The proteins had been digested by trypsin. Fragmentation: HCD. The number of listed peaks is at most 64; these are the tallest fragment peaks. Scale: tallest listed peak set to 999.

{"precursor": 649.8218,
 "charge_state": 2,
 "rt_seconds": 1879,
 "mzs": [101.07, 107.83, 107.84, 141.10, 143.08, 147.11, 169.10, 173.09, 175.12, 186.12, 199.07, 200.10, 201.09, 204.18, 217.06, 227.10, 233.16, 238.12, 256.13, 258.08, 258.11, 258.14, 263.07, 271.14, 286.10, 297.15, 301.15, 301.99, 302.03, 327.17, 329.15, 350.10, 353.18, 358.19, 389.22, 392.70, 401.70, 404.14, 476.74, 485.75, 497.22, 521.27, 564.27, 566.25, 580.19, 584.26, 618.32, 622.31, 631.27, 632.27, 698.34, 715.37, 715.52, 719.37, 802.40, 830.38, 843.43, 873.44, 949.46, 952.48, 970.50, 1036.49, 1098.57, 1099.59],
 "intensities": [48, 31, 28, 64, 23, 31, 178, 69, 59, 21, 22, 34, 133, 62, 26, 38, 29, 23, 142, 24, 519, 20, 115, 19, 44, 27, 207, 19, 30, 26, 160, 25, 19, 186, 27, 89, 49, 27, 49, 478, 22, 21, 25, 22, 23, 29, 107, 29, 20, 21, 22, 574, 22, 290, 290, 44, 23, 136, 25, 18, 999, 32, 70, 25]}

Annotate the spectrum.
y(1) at 175.12 | y(5) at 521.27 | y(6) at 618.32 | y(7) at 715.37 | y(7)++ at 358.19 | y(8) at 802.40 | y(8)++ at 401.70 | y(9) at 873.44 | y(10) at 970.50 | y(10)++ at 485.75 | y(12) at 1098.57 | b(2) at 201.09 | b(3) at 258.11 | b(4) at 329.15 | b(7) at 584.26 | y(7)-NH3 at 698.34 | y(8)-H2O++ at 392.70 | y(10)-H2O at 952.48 | y(10)-H2O++ at 476.74 | b(7)-H2O at 566.25 | a(2) at 173.09 | a(4) at 301.15 | internal AP-CO at 141.10 | internal AP at 169.10 | internal PAS-H2O at 238.12 | internal PAS at 256.13 | internal GAPA at 297.15 | internal APAS at 327.17 | internal PASP at 353.18

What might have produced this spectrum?
AEGAPASPPSTGTR (prob. 99%)

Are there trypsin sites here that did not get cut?
It has none.

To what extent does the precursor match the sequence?
Against the calculated m/z of 649.8204, the error is +2.2 ppm.